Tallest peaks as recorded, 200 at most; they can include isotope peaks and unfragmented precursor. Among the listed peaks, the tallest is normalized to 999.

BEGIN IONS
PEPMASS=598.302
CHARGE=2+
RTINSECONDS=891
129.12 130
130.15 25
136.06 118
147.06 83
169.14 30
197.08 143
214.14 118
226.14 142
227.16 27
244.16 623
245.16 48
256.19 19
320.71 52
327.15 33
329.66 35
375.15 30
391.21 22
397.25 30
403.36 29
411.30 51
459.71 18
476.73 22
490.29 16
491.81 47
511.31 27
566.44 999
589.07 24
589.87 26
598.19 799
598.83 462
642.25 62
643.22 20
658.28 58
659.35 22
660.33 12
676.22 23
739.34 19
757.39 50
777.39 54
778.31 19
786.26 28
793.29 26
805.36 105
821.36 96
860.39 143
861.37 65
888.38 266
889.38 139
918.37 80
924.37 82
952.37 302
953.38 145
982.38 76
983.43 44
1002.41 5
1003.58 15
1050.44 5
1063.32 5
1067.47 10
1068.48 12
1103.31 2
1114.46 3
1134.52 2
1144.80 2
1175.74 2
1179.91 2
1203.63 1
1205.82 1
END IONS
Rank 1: GRPVTM(ox)YMPK
Reliability: 0.90
Close rivals: GRPVTMYM(ox)PK (confidence 0.05)
The fragments leave the site open.
Modified residues: oxidation on M6
Formula: C52H86N14O14S2
Explained intensity: 38%
Neutral mass: 1194.589 Da
Residues whose order the peaks leave open: G1-R2, P3-V4
Assignments for the leading candidate: y_1-H2O at 129.12 | imm(Y) at 136.06 | y_1 at 147.06 | b_2-NH3 at 197.08 | b_2 at 214.14 | y_2-H2O at 226.14 | y_2 at 244.16 | b_6²⁺ at 329.66 | y_3 at 375.15 | b_8²⁺ at 476.73 | y_8²⁺ at 491.81 | b_5 at 511.31 | b_6 at 658.28 | b_6 13C at 659.35 | y_6 at 786.26 | a_7 at 793.29 | b_7 at 821.36 | a_8 at 924.37 | b_8 at 952.37 | b_8 13C at 953.38 | y_8 at 982.38 | y_8 13C at 983.43

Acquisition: Proteolytic enzyme: trypsin. Acquisition details: instrument Orbitrap Fusion, fragmentation HCD. Fragment tolerance: 0.5 m/z.